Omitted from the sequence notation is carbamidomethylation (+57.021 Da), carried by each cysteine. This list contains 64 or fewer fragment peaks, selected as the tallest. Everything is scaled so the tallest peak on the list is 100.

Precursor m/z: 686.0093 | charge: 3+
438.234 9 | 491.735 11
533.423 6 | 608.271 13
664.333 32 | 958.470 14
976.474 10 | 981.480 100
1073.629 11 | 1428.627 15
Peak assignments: 981.48 is y9, 438.23 is b5, 664.33 is b7 +PE, 976.47 is b10 +PNT, 958.47 is b10-H2O
Interpretation: PPTAAPEPNTVPETSPTGHR [toss-up]
Precursor neutral mass: 2055.006 Da

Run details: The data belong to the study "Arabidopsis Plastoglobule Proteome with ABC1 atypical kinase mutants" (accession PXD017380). The sample under study is from Arabidopsis thaliana. Experimental condition: strain: Col-0; time: 2.5 weeks growth; medium: soil, 16 hour photoperiod. Enzyme used for proteolysis: trypsin. Instrument: Q Exactive.